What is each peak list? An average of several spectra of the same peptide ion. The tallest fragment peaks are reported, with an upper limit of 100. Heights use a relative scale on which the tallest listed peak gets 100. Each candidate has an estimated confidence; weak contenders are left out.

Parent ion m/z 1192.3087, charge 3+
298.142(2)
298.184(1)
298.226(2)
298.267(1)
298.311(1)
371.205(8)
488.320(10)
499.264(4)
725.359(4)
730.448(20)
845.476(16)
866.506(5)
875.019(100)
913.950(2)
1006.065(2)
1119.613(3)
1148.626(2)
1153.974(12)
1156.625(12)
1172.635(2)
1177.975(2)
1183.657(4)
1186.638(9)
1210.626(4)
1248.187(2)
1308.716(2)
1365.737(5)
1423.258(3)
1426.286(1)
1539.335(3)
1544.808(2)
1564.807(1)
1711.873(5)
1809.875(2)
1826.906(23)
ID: DVRQPEVKEEKPEFDPILLRPVDDLELTVR - high
Molecular formula: C159H260N42O51
Calculated mass: 3573.9043 Da
Species: Escherichia coli
Order not shown by the fragments: V2-R3, P5-E6, V7-E13, P16-R20, P21-D23, L25-E26, L27-R30
Assigned peaks:
875.019: y15²⁺
1826.906: b15
730.448: y6
845.476: y7
1156.625: y10
1153.974: y29³⁺
488.320: y4
1186.638: parent-NH3³⁺
371.205: b3
866.506: y15-NH3²⁺
1365.737: b23²⁺
1711.873: b14
725.359: b6
499.264: b4
1423.258: b24²⁺
913.950: b15²⁺
1809.875: b15-NH3
1006.065: y17²⁺
1564.807: b13

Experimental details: The specimen is from Escherichia coli. The experiment used HCD for fragmentation.